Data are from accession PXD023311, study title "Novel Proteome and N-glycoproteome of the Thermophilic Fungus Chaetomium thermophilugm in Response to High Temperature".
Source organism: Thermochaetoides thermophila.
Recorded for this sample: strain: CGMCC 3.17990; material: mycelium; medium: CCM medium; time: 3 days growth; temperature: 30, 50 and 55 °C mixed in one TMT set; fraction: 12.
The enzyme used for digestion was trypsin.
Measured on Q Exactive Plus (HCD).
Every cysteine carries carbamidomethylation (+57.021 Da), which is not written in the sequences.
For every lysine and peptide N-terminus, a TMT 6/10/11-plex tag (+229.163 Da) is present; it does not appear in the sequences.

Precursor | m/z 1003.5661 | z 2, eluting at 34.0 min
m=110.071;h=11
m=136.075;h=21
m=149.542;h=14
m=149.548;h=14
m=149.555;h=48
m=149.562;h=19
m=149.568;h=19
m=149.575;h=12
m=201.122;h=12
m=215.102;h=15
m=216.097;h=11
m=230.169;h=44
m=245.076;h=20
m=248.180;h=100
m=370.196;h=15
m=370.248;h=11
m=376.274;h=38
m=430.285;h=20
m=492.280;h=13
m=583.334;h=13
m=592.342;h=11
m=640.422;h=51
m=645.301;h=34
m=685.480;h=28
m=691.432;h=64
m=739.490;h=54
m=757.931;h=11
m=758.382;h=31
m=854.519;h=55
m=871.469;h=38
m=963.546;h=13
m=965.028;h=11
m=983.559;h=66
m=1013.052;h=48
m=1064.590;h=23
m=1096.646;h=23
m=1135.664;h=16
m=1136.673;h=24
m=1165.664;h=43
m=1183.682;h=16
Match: DNGEILPFSIPAFK
How sure: 0.90
Modifications: only the fixed ones | Monoisotopic mass: 2005.1290 Da | Error: -5.7 ppm | From protein: V-type proton ATPase subunit C (CTHT_0059350, G0SEQ7) | Protein's organism: Chaetomium thermophilum | Residues whose order the peaks leave open: D1-E4, P7-I10, P11-F13
Peak identities:
mz,ion
376.27,y1
691.43,y4
1135.66,y8
645.30,b4
758.38,b5
871.47,b6
230.17,intact tag